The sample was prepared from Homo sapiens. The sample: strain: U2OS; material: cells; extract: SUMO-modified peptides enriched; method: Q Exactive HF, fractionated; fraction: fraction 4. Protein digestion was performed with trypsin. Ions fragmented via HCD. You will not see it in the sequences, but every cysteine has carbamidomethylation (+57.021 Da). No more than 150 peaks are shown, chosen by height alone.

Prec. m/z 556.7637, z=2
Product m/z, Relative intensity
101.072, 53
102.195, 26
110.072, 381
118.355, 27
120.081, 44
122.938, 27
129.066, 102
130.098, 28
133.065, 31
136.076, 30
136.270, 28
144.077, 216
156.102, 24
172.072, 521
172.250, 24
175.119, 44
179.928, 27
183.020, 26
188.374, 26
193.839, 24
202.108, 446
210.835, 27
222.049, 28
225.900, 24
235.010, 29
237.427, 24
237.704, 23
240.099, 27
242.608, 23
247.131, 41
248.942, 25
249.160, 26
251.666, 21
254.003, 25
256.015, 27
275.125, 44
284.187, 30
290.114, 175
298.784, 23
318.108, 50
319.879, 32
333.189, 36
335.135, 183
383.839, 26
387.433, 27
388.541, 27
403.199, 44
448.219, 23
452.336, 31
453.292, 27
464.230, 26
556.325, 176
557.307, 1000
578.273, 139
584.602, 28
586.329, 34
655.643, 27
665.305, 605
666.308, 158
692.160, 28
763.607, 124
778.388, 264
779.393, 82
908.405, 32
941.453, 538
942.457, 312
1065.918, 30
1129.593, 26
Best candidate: (+43.01)-QYLSNMGTR
Estimated confidence: confident
Elemental formula: C45H73N15O16S
Calculated mass: 1111.5080 Da
From protein: Interferon regulatory factor 2 (IRF2, P14316)
Location: 261-269
Protein's organism: Homo sapiens
Stretches of unproven order: G7-T8
Fragment matches: imm. Q = 101.072; imm. Y = 136.076; a1 = 144.077; b1 = 172.072; y1 = 175.119; b2-NH3 = 318.108; y3 = 333.189; b2 = 335.135; b3 = 448.219; y4 = 464.230; y5 = 578.273; y6 = 665.305; y6 isotope = 666.308; y7 = 778.388; y7 isotope = 779.393; y8 = 941.453; y8 isotope = 942.457